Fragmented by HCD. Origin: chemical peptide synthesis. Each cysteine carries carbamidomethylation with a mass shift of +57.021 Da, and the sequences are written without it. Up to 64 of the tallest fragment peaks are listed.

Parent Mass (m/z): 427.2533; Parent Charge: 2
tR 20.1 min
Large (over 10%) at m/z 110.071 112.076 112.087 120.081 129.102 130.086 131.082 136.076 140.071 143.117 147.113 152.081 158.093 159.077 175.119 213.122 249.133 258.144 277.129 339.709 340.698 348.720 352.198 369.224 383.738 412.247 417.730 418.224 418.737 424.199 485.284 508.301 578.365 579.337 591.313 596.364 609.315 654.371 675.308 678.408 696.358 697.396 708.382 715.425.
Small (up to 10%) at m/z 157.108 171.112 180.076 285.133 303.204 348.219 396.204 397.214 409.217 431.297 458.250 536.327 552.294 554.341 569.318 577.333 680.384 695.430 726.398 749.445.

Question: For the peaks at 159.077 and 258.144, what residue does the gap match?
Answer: Between the peaks lies a gap of 99.067, matching valine (V), for which the residue mass is 99.068.

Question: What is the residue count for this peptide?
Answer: The peptide is 8 residues long.

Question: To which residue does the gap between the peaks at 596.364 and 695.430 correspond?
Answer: The gap equals 99.066 and corresponds to valine (V), which has a residue mass of 99.068.

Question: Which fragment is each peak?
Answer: y_1 +R (175.119); y_3 +PP (369.224); y_5 +AR (596.364); y_6 +V (695.430); y_6^2 (348.219); y_7^2 +A (383.738); b_2 +SA (159.077); b_3 +V (258.144); b_5 +AR (485.284); y_1-H2O (157.108); y_1-NH3 (158.093); y_3-NH3 (352.198); y_4-NH3 (508.301); y_5-NH3 (579.337); y_6-NH3 (678.408); y_6-NH3^2 (339.709); y_7-NH3 (749.445); a_2 (131.082); prec-NH3^2 (418.737); int(AV-CO) (143.117); int(AV) (171.112); R-NH3 immonium (112.087)

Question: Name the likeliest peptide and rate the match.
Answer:
#1 SAVARPPR, probability 0.98

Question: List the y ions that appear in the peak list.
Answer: y1, y3, y5, y6 and y7.

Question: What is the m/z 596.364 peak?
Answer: m/z 596.364, ion y_5, the last 5 residues (ARPPR), charge 1+.

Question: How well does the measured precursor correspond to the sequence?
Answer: m/z (calc) = 427.2538; error = -1.1 ppm.

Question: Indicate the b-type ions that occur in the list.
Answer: b2, b3 and b5.